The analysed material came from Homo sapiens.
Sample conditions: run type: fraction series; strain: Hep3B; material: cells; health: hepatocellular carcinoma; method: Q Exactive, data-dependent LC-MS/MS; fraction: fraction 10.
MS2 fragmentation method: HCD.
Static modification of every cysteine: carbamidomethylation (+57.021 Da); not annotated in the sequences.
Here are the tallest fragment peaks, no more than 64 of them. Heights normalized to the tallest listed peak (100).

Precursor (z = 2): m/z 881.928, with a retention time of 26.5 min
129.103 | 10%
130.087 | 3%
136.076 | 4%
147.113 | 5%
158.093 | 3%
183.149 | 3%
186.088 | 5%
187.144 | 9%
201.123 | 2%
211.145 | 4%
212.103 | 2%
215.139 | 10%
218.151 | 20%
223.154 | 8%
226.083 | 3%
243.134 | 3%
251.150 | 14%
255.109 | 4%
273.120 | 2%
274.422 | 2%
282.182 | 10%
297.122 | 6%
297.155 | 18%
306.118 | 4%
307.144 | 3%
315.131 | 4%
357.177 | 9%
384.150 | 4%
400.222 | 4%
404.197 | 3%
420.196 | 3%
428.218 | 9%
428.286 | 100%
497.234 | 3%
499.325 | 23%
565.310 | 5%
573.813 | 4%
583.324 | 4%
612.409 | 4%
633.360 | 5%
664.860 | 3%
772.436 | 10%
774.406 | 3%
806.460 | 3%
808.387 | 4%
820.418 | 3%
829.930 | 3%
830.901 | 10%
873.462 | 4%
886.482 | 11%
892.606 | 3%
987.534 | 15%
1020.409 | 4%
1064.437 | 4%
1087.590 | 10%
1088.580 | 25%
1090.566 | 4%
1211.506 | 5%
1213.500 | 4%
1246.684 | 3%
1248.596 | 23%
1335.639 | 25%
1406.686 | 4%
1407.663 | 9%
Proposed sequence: [Acetyl]-ISNASCTTNCLAPLAK
Match confidence: confident
PTMs: acetylation on the N-terminus; Theoretical neutral mass: 1761.8390 Da; Explained intensity: 66%; Protein: Glyceraldehyde-3-phosphate dehydrogenase (GAPDH, P04406); Residues: 147-162; Organism: Homo sapiens
Marked peaks:
129.103 | 10% (y1-H2O)
130.087 | 3% (y1-NH3)
136.076 | 4% (unknown)
147.113 | 5% (y1)
158.093 | 3% (int. NA-CO)
183.149 | 3% (int. PL-CO)
186.088 | 5% (int. NA)
187.144 | 9% (unknown)
201.123 | 2% (y2-NH3)
211.145 | 4% (int. PL)
212.103 | 2% (unknown)
215.139 | 10% (a2)
218.151 | 20% (y2)
223.154 | 8% (unknown)
226.083 | 3% (unknown)
243.134 | 3% (b2)
251.150 | 14% (unknown)
255.109 | 4% (int. SNA-H2O)
273.120 | 2% (int. SNA)
274.422 | 2% (unknown)
282.182 | 10% (int. LAP)
297.122 | 6% (unknown)
297.155 | 18% (unknown)
306.118 | 4% (unknown)
307.144 | 3% (unknown)
315.131 | 4% (unknown)
357.177 | 9% (b3)
384.150 | 4% (unknown)
400.222 | 4% (a4)
404.197 | 3% (unknown)
420.196 | 3% (unknown)
428.218 | 9% (b4)
428.286 | 100% (y4)
497.234 | 3% (b5-H2O)
499.325 | 23% (y5)
565.310 | 5% (unknown)
573.813 | 4% (unknown)
583.324 | 4% (unknown)
612.409 | 4% (y6)
633.360 | 5% (unknown)
664.860 | 3% (unknown)
772.436 | 10% (y7)
774.406 | 3% (unknown)
806.460 | 3% (unknown)
808.387 | 4% (unknown)
820.418 | 3% (unknown)
829.930 | 3% (unknown)
830.901 | 10% (unknown)
873.462 | 4% (unknown)
886.482 | 11% (y8)
892.606 | 3% (unknown)
987.534 | 15% (y9)
1020.409 | 4% (unknown)
1064.437 | 4% (unknown)
1087.590 | 10% (unknown)
1088.580 | 25% (y10)
1090.566 | 4% (unknown)
1211.506 | 5% (unknown)
1213.500 | 4% (unknown)
1246.684 | 3% (unknown)
1248.596 | 23% (y11)
1335.639 | 25% (y12)
1406.686 | 4% (y13)
1407.663 | 9% (unknown)